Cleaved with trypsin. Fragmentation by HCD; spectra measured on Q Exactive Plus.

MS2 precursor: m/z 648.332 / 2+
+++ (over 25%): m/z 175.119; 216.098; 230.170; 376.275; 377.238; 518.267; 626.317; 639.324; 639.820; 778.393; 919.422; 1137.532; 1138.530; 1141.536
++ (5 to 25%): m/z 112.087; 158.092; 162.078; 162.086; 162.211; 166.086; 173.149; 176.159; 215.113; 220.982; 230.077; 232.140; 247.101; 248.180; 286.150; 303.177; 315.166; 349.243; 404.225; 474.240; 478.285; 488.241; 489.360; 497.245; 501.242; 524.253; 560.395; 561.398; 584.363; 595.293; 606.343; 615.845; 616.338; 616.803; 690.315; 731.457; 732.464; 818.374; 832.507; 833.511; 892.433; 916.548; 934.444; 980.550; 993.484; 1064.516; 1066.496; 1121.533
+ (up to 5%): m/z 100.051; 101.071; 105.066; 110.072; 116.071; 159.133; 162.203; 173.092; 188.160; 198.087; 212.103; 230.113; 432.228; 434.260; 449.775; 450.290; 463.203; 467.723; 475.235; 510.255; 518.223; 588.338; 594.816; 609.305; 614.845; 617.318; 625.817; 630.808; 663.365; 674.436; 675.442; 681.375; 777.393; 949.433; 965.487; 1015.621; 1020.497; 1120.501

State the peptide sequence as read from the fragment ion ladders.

Precursor record: m/z 648.332 | charge 2+ | neutral mass 1294.649 Da.

y series (read from the C-terminus; start 19.018, water plus a proton):
y1 175.119: +156.101 = R
y2 232.140: +57.021 = G
y3 303.177: +71.037 = A
y4 404.225: +101.048 = T
y5 518.267: +114.042 = N
y7 690.315: +172.048 = a gap that could be D + G
y8 818.374: +128.059 = Q
y9 919.422: +101.048 = T
From: last y ion; to: whole peptide (MH+); difference: 376.23 = F with the terminal +229.16

The b series goes from the N-terminus, and its starting value is a proton (1.007):
b1 377.238: +376.231 = F with the terminal +229.16
b2 478.285: +101.047 = T
b3 606.343: +128.058 = Q
b4 663.365: +57.022 = G
b5 778.393: +115.028 = D
b6 892.433: +114.040 = N
b7 993.484: +101.051 = T
b8 1064.516: +71.032 = A
b9 1121.533: +57.017 = G
Last b -> MH+ - H2O (whole peptide): 156.11 = R

We match the spectrum to [TMT6plex]-FTQGDNTAGR, calculated mass 1294.647 Da.

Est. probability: 99%
Interpreted peaks: y1 +R (175.119); y2 +G (232.140); y3 +A (303.177); y4 +T (404.225); y5 +N (518.267); y7 +GD (690.315); y8 +Q (818.374); y9 +T (919.422); b1 +[TMT6plex]-F (377.238); b2 +T (478.285); b3 +Q (606.343); b4 +G (663.365); b5 +D (778.393); b6 +N (892.433); b7 +T (993.484); b8 +A (1064.516); b9 +G (1121.533); y1-NH3 (158.092); y2-NH3 (215.113); y3-NH3 (286.150); y5-NH3 (501.242); b3-H2O (588.338); a1 (349.243); a2 (450.290); a7 (965.487); parent-H2O^2 (639.324); parent-NH3^2 (639.820); internal-TA (173.092); internal-NT-H2O (198.087); internal-TQ-H2O (212.103); internal-NT (216.098); internal-DN (230.077); internal-TQ (230.113); immonium Q (101.071); immonium R-NH3 (112.087); cleaved tag (230.170)